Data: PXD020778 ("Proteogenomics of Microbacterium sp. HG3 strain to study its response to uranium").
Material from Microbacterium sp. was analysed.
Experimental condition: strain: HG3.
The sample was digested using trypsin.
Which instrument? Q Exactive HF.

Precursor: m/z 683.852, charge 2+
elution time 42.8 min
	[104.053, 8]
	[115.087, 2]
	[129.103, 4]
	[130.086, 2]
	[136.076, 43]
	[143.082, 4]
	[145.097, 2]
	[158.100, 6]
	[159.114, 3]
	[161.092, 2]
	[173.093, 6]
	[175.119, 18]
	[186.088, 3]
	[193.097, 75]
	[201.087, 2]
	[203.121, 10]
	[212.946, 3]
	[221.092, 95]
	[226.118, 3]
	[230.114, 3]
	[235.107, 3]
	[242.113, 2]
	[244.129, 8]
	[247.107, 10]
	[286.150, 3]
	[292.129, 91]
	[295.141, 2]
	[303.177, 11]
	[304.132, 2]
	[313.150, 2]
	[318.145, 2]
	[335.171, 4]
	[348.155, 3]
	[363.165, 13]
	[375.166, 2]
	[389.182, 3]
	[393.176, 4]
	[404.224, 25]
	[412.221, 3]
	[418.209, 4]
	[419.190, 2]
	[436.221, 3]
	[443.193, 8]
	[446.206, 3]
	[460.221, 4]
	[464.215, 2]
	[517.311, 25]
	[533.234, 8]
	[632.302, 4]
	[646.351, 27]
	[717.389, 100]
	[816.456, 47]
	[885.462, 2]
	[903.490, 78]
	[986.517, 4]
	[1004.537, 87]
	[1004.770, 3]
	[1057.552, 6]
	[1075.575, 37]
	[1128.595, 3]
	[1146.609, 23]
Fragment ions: 175.119: y1 +R, 303.177: y2 +Q, 404.224: y3 +T, 517.311: y4 +I, 646.351: y5 +E, 717.389: y6 +A, 816.456: y7 +V, 903.490: y8 +S, 1004.537: y9 +T, 1075.575: y10 +A, 1146.609: y11 +A, 221.092: b2 +GY, 292.129: b3 +A, 363.165: b4 +A, 464.215: b5 +T, 286.150: y2-NH3, 986.517: y9-H2O, 1128.595: y11-H2O, 446.206: b5-H2O, 533.234: b6-H2O, 632.302: b7-H2O, 193.097: a2, 335.171: a4, 436.221: a5, 115.087: AA-CO internal, 143.082: AA internal, 145.097: AT-CO internal, 173.093: AT internal, 201.087: AE internal, 226.118: AAT-H2O internal, 230.114: TQ internal, 235.107: YA internal, 244.129: AAT internal, 136.076: imm. Y
ID: GYAATSVAEITQR
Confidence in the match: 0.99
Alternative assignments: nothing close
Modifications: none; Chemical formula: C58H95N17O21; Calculated mass: 1365.6888 Da; Explained intensity: 89%; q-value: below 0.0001; Precursor neutral mass: 1365.689 Da; Residues the ladder does not order: G1-Y2